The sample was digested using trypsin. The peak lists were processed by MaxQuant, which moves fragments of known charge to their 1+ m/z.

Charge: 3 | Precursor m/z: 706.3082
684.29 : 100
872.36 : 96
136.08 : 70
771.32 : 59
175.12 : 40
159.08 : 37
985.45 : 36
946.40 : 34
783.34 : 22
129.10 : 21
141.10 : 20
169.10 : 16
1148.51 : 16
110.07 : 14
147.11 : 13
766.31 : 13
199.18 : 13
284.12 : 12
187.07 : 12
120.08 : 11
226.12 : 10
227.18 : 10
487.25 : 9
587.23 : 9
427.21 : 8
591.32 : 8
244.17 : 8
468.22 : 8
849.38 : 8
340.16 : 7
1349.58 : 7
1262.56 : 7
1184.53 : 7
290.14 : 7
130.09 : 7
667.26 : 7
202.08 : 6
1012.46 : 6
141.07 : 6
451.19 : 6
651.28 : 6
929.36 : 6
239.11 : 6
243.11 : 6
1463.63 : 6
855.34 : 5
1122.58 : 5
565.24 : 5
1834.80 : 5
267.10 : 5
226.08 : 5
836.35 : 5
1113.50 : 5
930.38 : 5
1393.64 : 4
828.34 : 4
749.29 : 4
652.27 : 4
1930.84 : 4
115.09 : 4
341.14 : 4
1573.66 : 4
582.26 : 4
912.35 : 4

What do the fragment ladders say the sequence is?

The 3+ precursor at m/z 706.3082 corresponds to a neutral mass of 2115.903 Da.

y series, reading in from the C-terminus, initial value water plus a proton (19.018):
y1 175.12: +156.10 = R
y2 290.14: +115.02 = D
y3 427.21: +137.07 = H
y4 587.23: +160.02 = C(+57.02)
y5 684.29: +97.06 = P
y6 771.32: +87.03 = S
y7 872.36: +101.04 = T
y8 985.45: +113.09 = L/I
y9 1148.51: +163.06 = Y
y10 1262.56: +114.05 = N
y11 1349.58: +87.02 = S
y12 1463.63: +114.05 = N
y ion 1930.84: +467.21 = residues not identified by this step
Remaining mass between the last y ion and MH+: 186.07 = a gap that fits W, or A + D, or E + G (order open)

Series: b; read from: N-terminus; start: a proton (1.007):
b ion 187.07: +186.06 = a gap that fits W, or A + D, or E + G (order open)
b ion 284.12: +97.05 = P

Given the precursor mass, the b ion at 284.12 and the y ion at 1463.63 break bonds that are 370.17 apart: residues not identified by this step

The steps fix [186.06]P[370.17]NSNYLTSPC(cam)HDR, where a mass stands for residues that they leave open. L = Leu or Ile.

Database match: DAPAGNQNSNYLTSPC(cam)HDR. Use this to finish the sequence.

186.06 Da is DA, whose residues add up to 186.064.
370.17 Da is AGNQ, whose residues add up to 370.160.
Whole peptide: calculated 2115.903 Da, measured 2115.903.

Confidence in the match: 99%
Peak identities: 175.12 -> y1, 290.14 -> y2, 427.21 -> y3, 587.23 -> y4, 684.29 -> y5, 771.32 -> y6, 872.36 -> y7, 985.45 -> y8, 1148.51 -> y9, 1262.56 -> y10, 1349.58 -> y11, 1463.63 -> y12, 1930.84 -> y17, 187.07 -> b2, 284.12 -> b3, 667.26 -> y5-NH3, 159.08 -> a2, 141.10 -> internal-AP-CO, 169.10 -> internal-AP, 202.08 -> internal-NS, 226.12 -> internal-PAG, 243.11 -> internal-NQ, 340.16 -> internal-PAGN, 468.22 -> internal-PAGNQ, 582.26 -> internal-PAGNQN, 110.07 -> immonium H, 136.08 -> immonium Y